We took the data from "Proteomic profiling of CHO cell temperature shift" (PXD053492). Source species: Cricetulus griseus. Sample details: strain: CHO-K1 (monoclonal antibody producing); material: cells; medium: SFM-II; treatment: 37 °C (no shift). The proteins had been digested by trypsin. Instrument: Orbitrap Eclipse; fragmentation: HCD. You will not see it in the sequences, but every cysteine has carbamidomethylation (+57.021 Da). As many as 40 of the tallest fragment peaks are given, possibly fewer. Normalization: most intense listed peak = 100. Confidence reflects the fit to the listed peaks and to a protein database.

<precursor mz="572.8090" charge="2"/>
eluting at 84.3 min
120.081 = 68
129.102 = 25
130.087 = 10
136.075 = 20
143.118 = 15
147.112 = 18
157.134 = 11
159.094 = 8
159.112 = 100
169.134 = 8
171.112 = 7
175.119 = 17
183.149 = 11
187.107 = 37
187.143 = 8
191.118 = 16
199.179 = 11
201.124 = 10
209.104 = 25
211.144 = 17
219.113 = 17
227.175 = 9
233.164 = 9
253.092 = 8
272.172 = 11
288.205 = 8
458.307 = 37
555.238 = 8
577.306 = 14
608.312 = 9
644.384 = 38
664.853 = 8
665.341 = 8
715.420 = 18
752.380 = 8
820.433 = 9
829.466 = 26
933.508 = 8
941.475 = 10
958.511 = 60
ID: SVENAWGILR
ID confidence: near certain
Competing matches: n/a
Modifications: none
Theoretical neutral mass: 1143.6037 Da
Backbone bonds with an ion: 7 of 9
From protein: Eukaryotic translation initiation factor 3 subunit D (Eif3d, A0A061IEG5)
Position in protein: 483-492
Taxon: Cricetulus griseus
Observed mass: 1143.603 Da
Specificity: one end was not made by the enzyme
Order not shown by the fragments: S1-V2, G7-I8
What each peak is:
120.081 = 68 "?"
129.102 = 25 "?"
130.087 = 10 "?"
136.075 = 20 "?"
143.118 = 15 "int. GI-CO"
147.112 = 18 "?"
157.134 = 11 "?"
159.094 = 8 "imm W"
159.112 = 100 "a2"
169.134 = 8 "?"
171.112 = 7 "int. GI"
175.119 = 17 "y1"
183.149 = 11 "?"
187.107 = 37 "b2"
187.143 = 8 "?"
191.118 = 16 "?"
199.179 = 11 "int. IL-CO"
201.124 = 10 "?"
209.104 = 25 "?"
211.144 = 17 "?"
219.113 = 17 "?"
227.175 = 9 "int. IL"
233.164 = 9 "?"
253.092 = 8 "?"
272.172 = 11 "?"
288.205 = 8 "y2"
458.307 = 37 "y4"
555.238 = 8 "?"
577.306 = 14 "?"
608.312 = 9 "?"
644.384 = 38 "y5"
664.853 = 8 "?"
665.341 = 8 "?"
715.420 = 18 "y6"
752.380 = 8 "?"
820.433 = 9 "?"
829.466 = 26 "y7"
933.508 = 8 "?"
941.475 = 10 "y8-NH3"
958.511 = 60 "y8"